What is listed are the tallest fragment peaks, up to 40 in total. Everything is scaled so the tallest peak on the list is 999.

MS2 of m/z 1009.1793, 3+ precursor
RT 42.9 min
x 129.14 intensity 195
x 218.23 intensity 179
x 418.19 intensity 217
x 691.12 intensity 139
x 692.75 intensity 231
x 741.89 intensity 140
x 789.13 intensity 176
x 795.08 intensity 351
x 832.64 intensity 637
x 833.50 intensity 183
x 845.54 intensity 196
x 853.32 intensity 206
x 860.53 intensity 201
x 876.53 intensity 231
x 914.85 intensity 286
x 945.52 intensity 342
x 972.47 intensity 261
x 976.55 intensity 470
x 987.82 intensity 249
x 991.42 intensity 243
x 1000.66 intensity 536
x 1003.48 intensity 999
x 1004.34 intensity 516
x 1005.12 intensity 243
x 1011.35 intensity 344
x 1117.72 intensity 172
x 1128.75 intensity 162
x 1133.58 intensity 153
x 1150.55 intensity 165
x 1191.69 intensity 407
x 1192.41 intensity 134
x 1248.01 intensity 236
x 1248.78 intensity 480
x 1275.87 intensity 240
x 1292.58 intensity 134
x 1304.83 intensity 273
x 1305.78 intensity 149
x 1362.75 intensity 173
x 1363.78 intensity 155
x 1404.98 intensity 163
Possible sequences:
1. RGLPVGSPPDSIVSPHHTSEDSELIAEAK [90%]
Modified residues: none; Formula: C130H209N37O46; Error: +0.3 ppm; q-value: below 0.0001; Source protein: Utrophin (Utrn, E9Q6R7); Location: 3289-3317; Protein's organism: Mus musculus
Annotated peaks: 129.14 (a1 or y1-H2O) | 218.23 (y2) | 418.19 (y4) | 795.08 (b23 3+) | 832.64 (y15 2+) | 860.53 (y8) | 976.55 (b10) | 1003.48 (p-H2O 3+) | 1191.69 (y11 or b23 2+) | 1248.01 (b24 2+) | 1275.87 (b13) | 1292.58 (y12) | 1304.83 (b25 2+) | 1362.75 (b14) | 1363.78 (b14 isotope) | 1404.98 (b27 2+)

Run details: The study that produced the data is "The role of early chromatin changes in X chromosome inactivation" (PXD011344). Source species: Mus musculus. Sample conditions: strain: TX1072 female embryonic stem cell line or derived clone; material: embryonic stem cell nuclear extract; extract: anti-FLAG immunoprecipitation, on-bead digest. Protein cleavage by trypsin. Peptides were fragmented with HCD and the spectra were recorded on Orbitrap Fusion. The fragment scans are low resolution (about ±0.5 m/z).